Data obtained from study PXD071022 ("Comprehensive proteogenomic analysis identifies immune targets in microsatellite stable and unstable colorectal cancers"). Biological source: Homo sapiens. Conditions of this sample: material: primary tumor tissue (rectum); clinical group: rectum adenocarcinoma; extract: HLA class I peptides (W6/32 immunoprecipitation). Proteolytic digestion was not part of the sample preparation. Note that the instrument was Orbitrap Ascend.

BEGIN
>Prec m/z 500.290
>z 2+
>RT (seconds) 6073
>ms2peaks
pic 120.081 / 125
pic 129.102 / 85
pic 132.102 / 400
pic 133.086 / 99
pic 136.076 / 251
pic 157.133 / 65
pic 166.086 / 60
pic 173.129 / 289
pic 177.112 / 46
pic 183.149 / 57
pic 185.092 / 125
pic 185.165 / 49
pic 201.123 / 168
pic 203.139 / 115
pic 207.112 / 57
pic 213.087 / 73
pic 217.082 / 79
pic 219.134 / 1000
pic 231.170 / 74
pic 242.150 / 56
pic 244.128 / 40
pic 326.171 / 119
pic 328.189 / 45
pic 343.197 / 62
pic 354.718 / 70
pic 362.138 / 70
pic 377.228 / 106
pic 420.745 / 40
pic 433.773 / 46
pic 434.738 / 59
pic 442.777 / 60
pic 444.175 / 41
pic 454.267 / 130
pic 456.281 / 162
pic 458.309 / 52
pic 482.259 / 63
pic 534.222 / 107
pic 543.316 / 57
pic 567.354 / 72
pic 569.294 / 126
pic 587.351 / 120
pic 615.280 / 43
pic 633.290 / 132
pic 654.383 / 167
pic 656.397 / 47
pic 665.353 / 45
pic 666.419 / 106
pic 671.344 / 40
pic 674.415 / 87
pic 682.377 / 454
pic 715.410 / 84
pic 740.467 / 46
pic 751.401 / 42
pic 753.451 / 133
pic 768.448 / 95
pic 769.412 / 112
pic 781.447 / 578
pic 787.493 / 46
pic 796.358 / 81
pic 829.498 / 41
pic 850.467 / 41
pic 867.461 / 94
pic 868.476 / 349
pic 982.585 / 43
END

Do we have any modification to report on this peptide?
No, nothing to report.

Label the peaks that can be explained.
219.134 y2+, 781.447 b7+, 682.377 b6+, 132.102 y1+, 868.476 b8+, 201.123 y2-H2O+, 654.383 a6+, 456.281 int. KDLV, 753.451 a7+, 454.267 b4+, 569.294 b5+, 185.092 a2+, 326.171 b3+, 666.419 int. PLKDLV, 674.415 y6+, 213.087 b2+, 567.354 int. PLKDL, 442.777 y8++, 656.397 y6-H2O+, 787.493 y7+, 433.773 y8-H2O++, 665.353 b6-NH3+, 328.189 int. DLV, 850.467 b8-H2O+, 244.128 int. KD

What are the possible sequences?
DPLKDLVSL
P(correct): 0.99
Other contenders: n/a

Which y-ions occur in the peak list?
y1, y2, y6, y7 and y8.

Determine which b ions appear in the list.
b2, b3, b4, b5, b6, b7 and b8.

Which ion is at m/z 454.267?
Ion b4+ is the peak at m/z 454.267: the first 4 residues (DPLK), charge 1+.

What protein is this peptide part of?
Nuclear factor 1 C-type (NFIC, P08651), residues 404 to 412.